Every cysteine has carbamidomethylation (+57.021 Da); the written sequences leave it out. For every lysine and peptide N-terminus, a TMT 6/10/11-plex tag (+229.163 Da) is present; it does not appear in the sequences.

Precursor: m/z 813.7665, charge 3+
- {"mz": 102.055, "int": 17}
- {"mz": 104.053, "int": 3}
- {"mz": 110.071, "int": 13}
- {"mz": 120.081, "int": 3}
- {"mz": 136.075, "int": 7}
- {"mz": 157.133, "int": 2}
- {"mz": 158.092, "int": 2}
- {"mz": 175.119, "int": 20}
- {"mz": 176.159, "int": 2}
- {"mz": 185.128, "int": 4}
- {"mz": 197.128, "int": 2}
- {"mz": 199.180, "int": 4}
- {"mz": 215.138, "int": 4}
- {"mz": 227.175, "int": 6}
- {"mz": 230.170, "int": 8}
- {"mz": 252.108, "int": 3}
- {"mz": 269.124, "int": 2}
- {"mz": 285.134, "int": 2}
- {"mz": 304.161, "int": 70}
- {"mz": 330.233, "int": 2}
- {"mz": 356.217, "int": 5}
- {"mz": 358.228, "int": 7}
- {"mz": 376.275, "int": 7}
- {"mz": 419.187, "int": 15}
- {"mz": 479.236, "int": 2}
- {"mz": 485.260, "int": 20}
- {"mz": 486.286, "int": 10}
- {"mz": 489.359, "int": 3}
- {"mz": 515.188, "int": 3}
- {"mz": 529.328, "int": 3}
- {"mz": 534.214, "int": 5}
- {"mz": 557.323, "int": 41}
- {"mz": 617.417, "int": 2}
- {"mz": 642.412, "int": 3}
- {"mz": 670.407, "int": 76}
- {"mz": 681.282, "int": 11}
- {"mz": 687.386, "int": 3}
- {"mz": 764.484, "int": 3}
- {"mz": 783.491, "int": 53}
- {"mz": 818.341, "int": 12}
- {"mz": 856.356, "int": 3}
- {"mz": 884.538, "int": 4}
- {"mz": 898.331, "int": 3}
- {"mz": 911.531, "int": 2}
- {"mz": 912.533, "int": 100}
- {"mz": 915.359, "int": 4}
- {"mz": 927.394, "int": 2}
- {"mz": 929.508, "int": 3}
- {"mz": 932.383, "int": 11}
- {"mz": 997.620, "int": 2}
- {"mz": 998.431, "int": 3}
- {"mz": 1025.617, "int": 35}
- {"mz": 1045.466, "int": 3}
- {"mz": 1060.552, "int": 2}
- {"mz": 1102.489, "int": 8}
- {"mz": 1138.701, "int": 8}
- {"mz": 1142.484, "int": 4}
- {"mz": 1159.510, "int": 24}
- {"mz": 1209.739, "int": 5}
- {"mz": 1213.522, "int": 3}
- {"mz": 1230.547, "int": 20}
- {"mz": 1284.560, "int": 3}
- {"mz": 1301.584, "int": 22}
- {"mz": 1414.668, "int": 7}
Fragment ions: b6 at 912.533; b4 at 670.407; y2 at 304.161; b5 at 783.491; b3 at 557.323; b7 at 1025.617; y10 at 1159.510; y12 at 1301.584; y11 at 1230.547; y1 at 175.119; immonium E at 102.055; y3 at 419.187; immonium H at 110.071; y6 at 818.341; y7 at 932.383; y5 at 681.282; b2 at 486.286; tag ion at 230.170; y9 at 1102.489; b8 at 1138.701; b1 at 358.228; y13 at 1414.668; int LL at 227.175; b9 at 1209.739; int LLE at 356.217; y4 at 534.214; int LL-CO at 199.180; y7-NH3 at 915.359; y10-NH3 at 1142.484; int AL at 185.128; a6 at 884.538; y12-NH3 at 1284.560; immonium F at 120.081; int HFDD at 515.188; int NH at 252.108; y11-NH3 at 1213.522; a4 at 642.412; y8 at 1045.466; a3 at 529.328; y1-NH3 at 158.092; int AL-CO at 157.133; a7 at 997.620; a1 at 330.233; int HF at 285.134
Leading candidate: QQALLELLAAGGLNHFDDER [secure, 99%]
PTMs: only the fixed ones
Formula: C104[13C]4H172N29[15N]O34
Error: +0.8 ppm
Matched intensity: 89%
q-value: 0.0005
Source protein: RING-type domain-containing protein (NEMVEDRAFT_v1g138669, A7SZ22)
Location: 743-762

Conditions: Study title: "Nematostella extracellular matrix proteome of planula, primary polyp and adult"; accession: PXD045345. organism=Nematostella vectensis. The sample: material: decellularized mesoglea (extracellular matrix). The enzyme used for digestion was trypsin. These spectra were measured on Q Exactive.